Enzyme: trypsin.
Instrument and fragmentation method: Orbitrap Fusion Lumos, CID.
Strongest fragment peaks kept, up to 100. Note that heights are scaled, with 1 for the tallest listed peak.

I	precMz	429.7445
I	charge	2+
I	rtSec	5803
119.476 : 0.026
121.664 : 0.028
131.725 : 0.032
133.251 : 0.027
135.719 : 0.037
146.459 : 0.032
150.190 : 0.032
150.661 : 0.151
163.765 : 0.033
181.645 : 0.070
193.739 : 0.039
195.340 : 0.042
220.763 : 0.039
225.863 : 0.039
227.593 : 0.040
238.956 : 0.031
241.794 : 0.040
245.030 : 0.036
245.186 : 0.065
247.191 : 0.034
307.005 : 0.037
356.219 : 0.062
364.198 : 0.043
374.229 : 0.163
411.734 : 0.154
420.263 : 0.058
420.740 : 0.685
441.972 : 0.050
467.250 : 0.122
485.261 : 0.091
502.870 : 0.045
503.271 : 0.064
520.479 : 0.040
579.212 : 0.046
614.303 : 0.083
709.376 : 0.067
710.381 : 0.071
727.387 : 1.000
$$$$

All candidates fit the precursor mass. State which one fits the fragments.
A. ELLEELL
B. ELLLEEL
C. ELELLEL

The answer is A, ELLEELL. The counts of b and y ions that match are 7 for A, 3 for B and 3 for C.

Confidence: very likely
Assignments: 727.387 -> b6 | 420.740 -> precursor-18^2+ | 374.229 -> y3 | 467.250 -> b4-18 | 485.261 -> b4 | 614.303 -> b5 | 709.376 -> b6-18 | 245.186 -> y2 | 503.271 -> y4 | 356.219 -> b3